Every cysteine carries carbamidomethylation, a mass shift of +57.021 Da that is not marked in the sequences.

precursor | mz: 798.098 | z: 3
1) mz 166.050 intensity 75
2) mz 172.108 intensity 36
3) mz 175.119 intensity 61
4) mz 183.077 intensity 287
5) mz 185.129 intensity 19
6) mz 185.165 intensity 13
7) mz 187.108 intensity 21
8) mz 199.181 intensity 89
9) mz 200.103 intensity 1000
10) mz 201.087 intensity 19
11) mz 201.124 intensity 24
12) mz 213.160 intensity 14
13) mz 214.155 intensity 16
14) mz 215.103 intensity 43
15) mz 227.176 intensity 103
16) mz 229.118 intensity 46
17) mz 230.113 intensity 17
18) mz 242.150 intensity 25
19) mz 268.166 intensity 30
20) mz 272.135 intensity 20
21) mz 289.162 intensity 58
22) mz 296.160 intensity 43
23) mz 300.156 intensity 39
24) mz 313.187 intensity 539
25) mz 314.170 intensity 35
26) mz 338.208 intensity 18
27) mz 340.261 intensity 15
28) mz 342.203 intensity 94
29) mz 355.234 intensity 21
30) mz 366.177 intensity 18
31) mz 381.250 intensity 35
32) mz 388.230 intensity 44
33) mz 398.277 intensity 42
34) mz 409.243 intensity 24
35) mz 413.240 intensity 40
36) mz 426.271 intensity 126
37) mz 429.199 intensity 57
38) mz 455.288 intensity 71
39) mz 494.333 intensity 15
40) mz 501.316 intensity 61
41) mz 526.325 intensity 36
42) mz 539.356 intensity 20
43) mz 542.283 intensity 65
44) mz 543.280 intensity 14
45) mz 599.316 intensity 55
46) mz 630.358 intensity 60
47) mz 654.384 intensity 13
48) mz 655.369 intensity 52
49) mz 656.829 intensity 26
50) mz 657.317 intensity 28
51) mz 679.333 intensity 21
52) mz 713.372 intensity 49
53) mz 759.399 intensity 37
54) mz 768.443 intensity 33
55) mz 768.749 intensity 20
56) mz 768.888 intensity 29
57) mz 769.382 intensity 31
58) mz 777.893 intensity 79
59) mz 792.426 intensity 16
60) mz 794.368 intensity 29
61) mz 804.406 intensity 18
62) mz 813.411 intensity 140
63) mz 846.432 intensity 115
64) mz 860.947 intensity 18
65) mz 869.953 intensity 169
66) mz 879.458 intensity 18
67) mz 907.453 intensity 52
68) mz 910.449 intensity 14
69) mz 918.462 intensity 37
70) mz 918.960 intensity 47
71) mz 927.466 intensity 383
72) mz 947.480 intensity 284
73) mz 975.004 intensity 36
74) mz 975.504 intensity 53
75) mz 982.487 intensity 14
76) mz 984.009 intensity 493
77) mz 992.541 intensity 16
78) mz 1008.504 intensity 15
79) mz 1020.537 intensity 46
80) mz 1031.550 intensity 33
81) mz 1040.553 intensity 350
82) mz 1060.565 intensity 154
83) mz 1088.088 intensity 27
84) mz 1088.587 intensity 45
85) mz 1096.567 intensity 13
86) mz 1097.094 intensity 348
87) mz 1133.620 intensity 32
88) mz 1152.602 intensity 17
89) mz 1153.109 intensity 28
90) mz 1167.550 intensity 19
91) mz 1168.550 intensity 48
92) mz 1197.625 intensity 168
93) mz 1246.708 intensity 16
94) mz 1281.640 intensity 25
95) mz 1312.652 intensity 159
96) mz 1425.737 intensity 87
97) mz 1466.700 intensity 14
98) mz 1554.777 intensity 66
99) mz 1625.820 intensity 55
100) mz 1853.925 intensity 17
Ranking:
* AQLLIDLAELDHLTSEELVNR - 99%
Modifications: none | Elemental formula: C104H174N28O36 | Monoisotopic mass: 2391.2646 Da | Backbone bonds with an ion: 19 of 20 | Source protein: Acetyl-coenzyme A carboxylase carboxyl transferase subunit alpha (accA, Q7N8N1) | Residues: 288-308 | Precursor neutral mass: 2391.272 Da
Fragment annotation: a2 = 172.108, y1 = 175.119, b2-17 = 183.077, LA internal = 185.129, LV-28 internal = 185.165, LL-28 internal = 199.181, b2 = 200.103, AE internal = 201.087, ID-28 internal = 201.124, LV internal = 213.160, QL-28 internal = 214.155, LL internal = 227.176, ID internal = 229.118, QL internal = 242.150, y2-17 = 272.135, y2 = 289.162, b3-17 = 296.160, DLA internal = 300.156, b3 = 313.187, LAE internal = 314.170, LLI internal = 340.261, LID internal = 342.203, QLL internal = 355.234, LDH internal = 366.177, y3 = 388.230, a4 = 398.277, b4-17 = 409.243, IDLA internal = 413.240, b4 = 426.271, DLAE internal = 429.199, LLID internal = 455.288, y4 = 501.316, b5 = 539.356, y10(2+) = 599.316, y5 = 630.358, b6 = 654.384, y11(2+) = 656.829, y12(2+) = 713.372, y6 = 759.399, y13-18(2+) = 768.888, y13-17(2+) = 769.382, y13(2+) = 777.893, precursor-17(3+) = 792.426, y14-18(2+) = 804.406, y14(2+) = 813.411, y7 = 846.432, y15-18(2+) = 860.947, y15(2+) = 869.953, y16-18(2+) = 918.462, y16-17(2+) = 918.960, y16(2+) = 927.466, y8 = 947.480, y17-18(2+) = 975.004, y17-17(2+) = 975.504, y17(2+) = 984.009, y18-18(2+) = 1031.550, y18(2+) = 1040.553, y9 = 1060.565, y19-18(2+) = 1088.088, y19-17(2+) = 1088.587, y19(2+) = 1097.094, y20-17(2+) = 1152.602, y20-17(2+) M+1 = 1153.109, y10 = 1197.625, y11 = 1312.652, y12 = 1425.737, y13 = 1554.777, y14 = 1625.820, y16 = 1853.925

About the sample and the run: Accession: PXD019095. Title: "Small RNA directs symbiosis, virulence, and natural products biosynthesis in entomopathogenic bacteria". Organism(s): Photorhabdus laumondii. For digestion, trypsin was used. The measurements were made on Q Exactive.